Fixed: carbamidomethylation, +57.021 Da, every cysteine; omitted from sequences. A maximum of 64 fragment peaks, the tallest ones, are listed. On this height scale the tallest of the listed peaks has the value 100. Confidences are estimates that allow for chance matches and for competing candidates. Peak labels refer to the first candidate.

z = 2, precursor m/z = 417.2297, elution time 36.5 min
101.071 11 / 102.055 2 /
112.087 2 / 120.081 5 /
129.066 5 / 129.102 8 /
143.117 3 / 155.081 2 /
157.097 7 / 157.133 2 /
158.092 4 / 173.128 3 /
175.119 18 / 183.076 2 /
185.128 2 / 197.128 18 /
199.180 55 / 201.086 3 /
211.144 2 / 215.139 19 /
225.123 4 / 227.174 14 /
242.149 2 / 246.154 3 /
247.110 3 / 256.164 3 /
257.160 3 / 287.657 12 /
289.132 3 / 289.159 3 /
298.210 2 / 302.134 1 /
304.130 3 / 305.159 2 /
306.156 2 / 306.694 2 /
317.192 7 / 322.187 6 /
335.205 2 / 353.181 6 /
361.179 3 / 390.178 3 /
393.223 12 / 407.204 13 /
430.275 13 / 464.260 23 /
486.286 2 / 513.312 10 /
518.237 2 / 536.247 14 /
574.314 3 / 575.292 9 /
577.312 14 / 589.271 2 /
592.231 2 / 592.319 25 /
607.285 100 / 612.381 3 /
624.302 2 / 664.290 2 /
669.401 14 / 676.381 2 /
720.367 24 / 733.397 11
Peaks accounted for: 607.29 y5, 199.18 a2, 720.37 y6, 175.12 y1, 227.17 b2, 536.25 y4, 407.20 y3, 158.09 y1-NH3, 201.09 internal AE, 390.18 y3-NH3, 289.13 y2-NH3, 157.13 internal LA-CO, 102.06 imm. E, 589.27 y5-H2O, 185.13 internal LA, 518.24 y4-H2O, 112.09 imm. R-NH3, 183.08 internal AE-H2O, 298.21 b3, 306.16 y2, 302.13 internal AET
What it could be:
  LLAETMR | 99%
Modified residues: none
Molecular formula: C35H64N10O11S
Theoretical neutral mass: 832.4477 Da
Cleavages seen: 6 of 6
Species: Marchantia polymorpha
Measured neutral mass: 832.445 Da

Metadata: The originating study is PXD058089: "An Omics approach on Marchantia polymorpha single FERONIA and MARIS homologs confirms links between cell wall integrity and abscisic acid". Sample: Marchantia polymorpha. Recorded for this sample: run type: fraction series; material: thallus with rhizoids; pooled conditions: Tak-1, Tak-2, Mpfer-1, Mpmri-1; extract: strong cation exchange fractionation; fraction: SCX fraction 7. enzyme=trypsin. Instrument: Q Exactive Plus, HCD.